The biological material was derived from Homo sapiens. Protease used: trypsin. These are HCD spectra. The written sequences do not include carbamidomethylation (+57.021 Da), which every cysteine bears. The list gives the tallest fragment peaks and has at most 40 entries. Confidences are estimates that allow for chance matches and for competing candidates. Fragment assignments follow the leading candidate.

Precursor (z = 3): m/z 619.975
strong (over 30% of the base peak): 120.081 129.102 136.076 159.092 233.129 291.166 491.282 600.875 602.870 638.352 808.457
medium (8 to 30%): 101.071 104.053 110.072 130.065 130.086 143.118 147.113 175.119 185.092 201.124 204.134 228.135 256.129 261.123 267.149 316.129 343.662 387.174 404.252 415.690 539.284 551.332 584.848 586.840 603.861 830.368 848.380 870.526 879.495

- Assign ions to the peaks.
  147.113	y1+
204.134	y2+
291.166	y3+
404.252	y4+
491.282	y5+
638.352	y6+
808.457	y8+
879.495	y9+
185.092	b2+
256.129	b3+
848.380	b9+
129.102	y1-H2O+
130.086	y1-NH3+
539.284	b6-H2O+
830.368	b9-H2O+
228.135	a3+
201.124	int. SL
104.053	imm M
120.081	imm F

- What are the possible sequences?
  1) SPASLTM[Oxidation]SGMAGLFSISGK 90%
2) SPASLTMSGM[Oxidation]AGLFSISGK 10%